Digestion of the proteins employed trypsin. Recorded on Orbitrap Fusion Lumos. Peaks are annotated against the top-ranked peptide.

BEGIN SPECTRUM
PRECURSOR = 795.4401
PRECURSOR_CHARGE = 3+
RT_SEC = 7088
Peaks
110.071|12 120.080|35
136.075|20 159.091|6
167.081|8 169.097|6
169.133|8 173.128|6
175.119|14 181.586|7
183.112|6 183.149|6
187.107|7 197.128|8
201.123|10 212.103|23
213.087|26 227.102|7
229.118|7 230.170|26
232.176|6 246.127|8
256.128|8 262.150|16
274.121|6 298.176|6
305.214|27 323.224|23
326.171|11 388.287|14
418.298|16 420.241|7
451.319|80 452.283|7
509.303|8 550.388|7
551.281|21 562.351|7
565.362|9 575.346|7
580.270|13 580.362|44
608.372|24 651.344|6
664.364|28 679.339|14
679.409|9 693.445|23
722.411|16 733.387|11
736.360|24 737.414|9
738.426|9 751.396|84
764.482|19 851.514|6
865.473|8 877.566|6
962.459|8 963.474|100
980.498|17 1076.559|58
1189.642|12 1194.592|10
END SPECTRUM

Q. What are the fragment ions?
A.
  451.319 y1 +K(tmtpro)
  580.362 y2 +E
  693.445 y3 +L
  764.482 y4 +A
  877.566 y5 +L
  551.281 b2 +(tmtpro)-MD
  664.364 b3 +L
  751.396 b4 +S
  963.474 b6 +PD
  1076.559 b7 +L
  1189.642 b8 +I
  562.351 y2-H2O
  733.387 b4-H2O
  173.128 LS-CO internal
  183.112 LS-H2O internal
  201.123 LS internal
  213.087 PD internal
  229.118 DL internal
  246.127 C(cam)L-CO internal
  274.121 C(cam)L internal
  298.176 LSP internal
  326.171 PDL internal
  305.214 tag ion

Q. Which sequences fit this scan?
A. (tmtpro)-MDLSPDLISAC(cam)LALEK(tmtpro) (99%)

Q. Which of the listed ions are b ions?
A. b2, b3, b4, b6, b7 and b8.